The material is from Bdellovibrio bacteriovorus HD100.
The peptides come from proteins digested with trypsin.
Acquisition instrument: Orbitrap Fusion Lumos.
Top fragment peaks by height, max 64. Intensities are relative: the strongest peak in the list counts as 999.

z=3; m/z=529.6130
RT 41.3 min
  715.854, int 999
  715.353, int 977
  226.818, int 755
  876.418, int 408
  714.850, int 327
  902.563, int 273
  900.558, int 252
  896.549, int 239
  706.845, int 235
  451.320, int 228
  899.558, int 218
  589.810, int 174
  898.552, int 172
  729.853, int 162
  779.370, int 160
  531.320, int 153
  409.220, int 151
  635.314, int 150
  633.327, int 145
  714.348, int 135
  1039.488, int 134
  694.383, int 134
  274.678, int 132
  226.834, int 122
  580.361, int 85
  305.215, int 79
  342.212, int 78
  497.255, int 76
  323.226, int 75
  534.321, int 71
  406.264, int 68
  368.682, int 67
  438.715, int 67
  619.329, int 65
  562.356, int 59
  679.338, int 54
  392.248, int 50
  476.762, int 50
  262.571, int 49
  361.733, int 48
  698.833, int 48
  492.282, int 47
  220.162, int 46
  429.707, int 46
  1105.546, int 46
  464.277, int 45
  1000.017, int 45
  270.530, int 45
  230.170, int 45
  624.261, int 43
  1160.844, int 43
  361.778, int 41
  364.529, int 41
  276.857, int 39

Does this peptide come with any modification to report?
Yes, as follows: a TMTpro tag on the N-terminus.

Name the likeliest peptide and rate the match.
[TMTpro]-SRYPGSPESFR
Confidence: 99%

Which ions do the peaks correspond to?
y8 at 876.418 | b8++ at 589.810 | y7 at 779.370 | b2-NH3 at 531.320 | y3 at 409.220 | y5 at 635.314 | b9++ at 633.327 | y9 at 1039.488 | b3-NH3 at 694.383 | b2++ at 274.678 | tag ion at 305.215 | y8++ at 438.715 | b1 at 392.248 | b6++ at 476.762 | y8-H2O++ at 429.707

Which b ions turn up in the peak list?
b1, b2, b6, b8 and b9.

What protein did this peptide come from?
Tetratricopeptide repeat-like domain-containing protein (ybgF, Q6MKC7), residues 156 to 166.